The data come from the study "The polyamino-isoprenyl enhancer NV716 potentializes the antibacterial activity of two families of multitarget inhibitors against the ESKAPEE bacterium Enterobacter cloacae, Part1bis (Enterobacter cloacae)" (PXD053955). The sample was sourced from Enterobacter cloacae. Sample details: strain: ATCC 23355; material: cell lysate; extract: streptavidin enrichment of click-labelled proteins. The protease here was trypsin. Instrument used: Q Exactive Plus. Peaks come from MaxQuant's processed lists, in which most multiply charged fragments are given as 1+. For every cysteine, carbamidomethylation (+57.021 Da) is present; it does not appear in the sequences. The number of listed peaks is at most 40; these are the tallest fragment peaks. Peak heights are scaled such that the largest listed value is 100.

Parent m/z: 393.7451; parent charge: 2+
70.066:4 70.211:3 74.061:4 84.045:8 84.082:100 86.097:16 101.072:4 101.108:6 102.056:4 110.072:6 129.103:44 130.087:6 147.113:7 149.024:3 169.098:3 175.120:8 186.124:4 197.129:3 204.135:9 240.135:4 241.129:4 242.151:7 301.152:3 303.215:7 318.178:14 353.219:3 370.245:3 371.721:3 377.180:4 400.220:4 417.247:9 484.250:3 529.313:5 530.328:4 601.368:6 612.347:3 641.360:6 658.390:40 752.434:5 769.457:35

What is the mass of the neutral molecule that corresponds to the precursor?
That works out to 785.476 Da: (m/z − 1.00728) × 2.

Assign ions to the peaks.
- imm K-NH3, 84.082
- imm L/I, 86.097
- a1+, 101.108
- y1-H2O+, 129.103
- y1-NH3+, 130.087
- y1+, 147.113
- b2-NH3+, 169.098
- b2+, 186.124
- y2+, 204.135
- b3-NH3+, 240.135
- internal GAI, 242.151
- y3-NH3+, 301.152
- y3+, 318.178
- b4-NH3+, 353.219
- b4+, 370.245
- y4-NH3+, 400.220
- y4+, 417.247
- y5+, 530.328
- y6+, 601.368
- y7-NH3+, 641.360
- y7+, 658.390

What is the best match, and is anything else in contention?
1) KGAIVNGK (confidence 0.99)

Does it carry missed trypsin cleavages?
The missed-cleavage count is 1, with no cut after K1.

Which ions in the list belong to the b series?
b2 and b4.

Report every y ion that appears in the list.
y1, y2, y3, y4, y5, y6 and y7.